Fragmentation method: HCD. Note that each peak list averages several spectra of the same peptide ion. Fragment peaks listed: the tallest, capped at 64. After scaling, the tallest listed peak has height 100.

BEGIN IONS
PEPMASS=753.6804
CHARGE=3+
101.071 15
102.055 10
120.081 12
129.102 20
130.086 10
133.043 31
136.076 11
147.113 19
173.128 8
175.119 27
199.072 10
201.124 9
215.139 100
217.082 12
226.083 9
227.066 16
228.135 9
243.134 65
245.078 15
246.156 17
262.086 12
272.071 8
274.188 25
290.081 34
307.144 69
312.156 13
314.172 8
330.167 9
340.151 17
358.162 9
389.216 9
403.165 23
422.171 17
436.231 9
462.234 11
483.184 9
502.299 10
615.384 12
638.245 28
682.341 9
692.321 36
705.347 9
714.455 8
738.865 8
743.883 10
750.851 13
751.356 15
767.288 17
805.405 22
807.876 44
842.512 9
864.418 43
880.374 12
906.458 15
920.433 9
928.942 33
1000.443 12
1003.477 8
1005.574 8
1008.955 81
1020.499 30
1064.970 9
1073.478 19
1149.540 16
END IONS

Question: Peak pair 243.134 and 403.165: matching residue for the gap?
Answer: The gap equals 160.031 and corresponds to cysteine (C) with carbamidomethylation, which has a residue mass of 160.031.

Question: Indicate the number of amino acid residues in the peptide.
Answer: The peptide has 18 residues.

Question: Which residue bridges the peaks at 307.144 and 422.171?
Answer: The two peaks differ by 115.027; this matches aspartate (D), residue mass 115.027.

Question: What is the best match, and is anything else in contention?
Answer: LEC[Carbamidomethyl]EINTYRSLLESEDC[Carbamidomethyl]K
Confidence in the match: 0.99
Next best: n/a

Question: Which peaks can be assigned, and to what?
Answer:
imm(E)	102.055
y1-H2O	129.102
y1-NH3	130.086
imm(C(cam))	133.043
imm(Y)	136.076
y1	147.113
int. SL-CO	173.128
int. ES-H2O	199.072
int. SL	201.124
a2	215.139
int. ES	217.082
int. ED-H2O	227.066
int. IN	228.135
b2	243.134
int. ED	245.078
int. EC[Carbamidomethyl]-CO	262.086
int. EC[Carbamidomethyl]-H2O	272.071
int. EC[Carbamidomethyl]	290.081
y2	307.144
int. LES-H2O	312.156
int. LES	330.167
b3	403.165
y3	422.171
y5	638.245
y12^2+	750.851
y12^2+ M+1	751.356
y6	767.288
y13^2+	807.876
y14^2+	864.418
y7	880.374
y15-NH3^2+	920.433
y15^2+	928.942
y16-NH3^2+	1000.443
y16^2+	1008.955
y17-NH3^2+	1064.970
y17^2+	1073.478

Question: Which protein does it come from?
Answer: Keratin, type I cuticular Ha4 (KRT34, O76011), residues 349 to 366 (not unique: other genes encoding it, 2).

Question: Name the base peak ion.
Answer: The peak at m/z 215.139 is a2: the first 2 residues (LE), charge 1+, minus CO.

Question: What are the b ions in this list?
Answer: b2 and b3.